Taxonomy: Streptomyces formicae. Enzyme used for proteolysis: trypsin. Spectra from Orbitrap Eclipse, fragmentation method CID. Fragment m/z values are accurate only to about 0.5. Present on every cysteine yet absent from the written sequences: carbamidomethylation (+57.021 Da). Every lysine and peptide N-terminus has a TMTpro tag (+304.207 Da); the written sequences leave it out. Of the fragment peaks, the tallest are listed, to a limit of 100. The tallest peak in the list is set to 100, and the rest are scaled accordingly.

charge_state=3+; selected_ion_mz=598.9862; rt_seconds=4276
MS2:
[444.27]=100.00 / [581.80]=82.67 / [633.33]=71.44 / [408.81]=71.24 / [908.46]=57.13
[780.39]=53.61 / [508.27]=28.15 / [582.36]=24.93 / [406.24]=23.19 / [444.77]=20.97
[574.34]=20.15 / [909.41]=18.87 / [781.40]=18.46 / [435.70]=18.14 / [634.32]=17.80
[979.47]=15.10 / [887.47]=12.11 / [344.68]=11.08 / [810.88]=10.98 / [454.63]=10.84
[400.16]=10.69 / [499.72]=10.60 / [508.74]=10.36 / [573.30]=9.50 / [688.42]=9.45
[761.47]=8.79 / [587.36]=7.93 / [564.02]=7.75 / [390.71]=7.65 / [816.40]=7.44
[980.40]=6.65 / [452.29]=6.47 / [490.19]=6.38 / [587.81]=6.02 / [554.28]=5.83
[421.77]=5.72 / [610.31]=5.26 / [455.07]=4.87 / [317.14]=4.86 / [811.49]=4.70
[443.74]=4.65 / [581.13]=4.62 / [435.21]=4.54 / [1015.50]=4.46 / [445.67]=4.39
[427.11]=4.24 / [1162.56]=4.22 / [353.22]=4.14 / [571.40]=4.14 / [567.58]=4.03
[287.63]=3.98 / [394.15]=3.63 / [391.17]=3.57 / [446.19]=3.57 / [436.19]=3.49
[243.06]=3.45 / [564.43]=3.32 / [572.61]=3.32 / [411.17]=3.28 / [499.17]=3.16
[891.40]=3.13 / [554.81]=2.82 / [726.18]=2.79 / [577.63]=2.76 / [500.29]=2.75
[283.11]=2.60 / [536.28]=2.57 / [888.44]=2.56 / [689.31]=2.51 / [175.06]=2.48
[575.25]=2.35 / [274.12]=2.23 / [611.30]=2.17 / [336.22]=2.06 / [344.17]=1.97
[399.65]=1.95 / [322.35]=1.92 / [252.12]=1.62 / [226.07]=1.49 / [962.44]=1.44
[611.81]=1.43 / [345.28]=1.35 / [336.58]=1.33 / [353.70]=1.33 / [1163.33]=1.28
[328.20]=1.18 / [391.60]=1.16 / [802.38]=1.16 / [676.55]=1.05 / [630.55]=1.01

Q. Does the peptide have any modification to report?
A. No modifications to list.

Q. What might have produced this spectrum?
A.
#1 TPANQAQFPDFVR: 0.99

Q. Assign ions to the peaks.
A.
* 444.27 = b6++
* 581.80 = b8++
* 633.33 = y5
* 408.81 = b5++
* 908.46 = y7
* 780.39 = y6
* 508.27 = b7++
* 406.24 = b1
* 574.34 = b3
* 909.41 = y7 iso1
* 781.40 = y6 iso1
* 435.70 = b6-H2O++ or b6-NH3++
* 634.32 = y5 iso1
* 979.47 = y8
* 887.47 = b6
* 344.68 = b4++
* 810.88 = b12++
* 454.63 = y7++
* 499.72 = b7-H2O++ or b7-NH3++
* 573.30 = b8-H2O++ or b8-NH3++
* 688.42 = b4
* 761.47 = b11++
* 390.71 = y6++
* 816.40 = b5
* 980.40 = y8 iso1
* 490.19 = y8++
* 554.28 = y9++
* 317.14 = y5++
* 1015.50 = b7
* 1162.56 = b8
* 891.40 = y7-NH3
* 536.28 = y4
* 888.44 = b6 iso1
* 689.31 = b4 iso1
* 175.06 = y1
* 575.25 = b3 iso1
* 274.12 = y2

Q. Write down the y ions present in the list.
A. y1, y2, y4, y5, y6, y7, y8 and y9.